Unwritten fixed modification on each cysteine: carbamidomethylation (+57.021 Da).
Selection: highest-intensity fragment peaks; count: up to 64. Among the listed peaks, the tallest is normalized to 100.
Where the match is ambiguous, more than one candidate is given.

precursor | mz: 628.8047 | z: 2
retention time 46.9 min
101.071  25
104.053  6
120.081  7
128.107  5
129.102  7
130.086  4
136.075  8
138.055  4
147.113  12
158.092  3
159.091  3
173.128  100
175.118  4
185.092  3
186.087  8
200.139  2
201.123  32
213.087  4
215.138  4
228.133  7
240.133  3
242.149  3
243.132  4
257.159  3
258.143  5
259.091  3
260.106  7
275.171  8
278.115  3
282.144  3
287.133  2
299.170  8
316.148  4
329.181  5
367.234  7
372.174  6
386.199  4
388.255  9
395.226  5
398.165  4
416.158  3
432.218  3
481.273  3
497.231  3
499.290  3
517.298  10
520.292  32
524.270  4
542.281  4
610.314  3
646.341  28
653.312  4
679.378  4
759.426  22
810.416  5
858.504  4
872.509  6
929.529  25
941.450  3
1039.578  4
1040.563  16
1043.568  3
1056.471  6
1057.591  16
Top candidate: VTDMMYDLIR
Confidence: almost certain, 99%
Close rivals: -
Formula: C54H89N13O17S2
Error: +0.6 ppm
Share of listed intensity explained: 32%
Bond coverage: 5 of 9
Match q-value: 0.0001
Precursor neutral mass: 1255.595 Da
Residues the ladder does not order: V1-T2, Y6-I9
Assignments:
175.118,y1
679.378,y5
810.416,y6
941.450,y7
1056.471,y8
201.123,b2
316.148,b3
158.092,y1-NH3
499.290,y4-NH3
173.128,a2
104.053,imm(M)
136.075,imm(Y)
Probably co-isolated: TVQGLIEELQK (2+), giving y1 147.113, y2 275.171, b3 329.181, b4 386.199, y3 388.255, y4 517.298, y5 646.341, y7 872.509, y8 929.529

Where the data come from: The material is from Arabidopsis thaliana. Experimental condition: material: anthers; time: flower stage 12-15; genotype: QQS overexpression (35S:QQS-GFP); extract: anti-GFP immunoprecipitation. Peptides were produced with trypsin as the protease. Mass spectrometer LTQ, fragmentation HCD.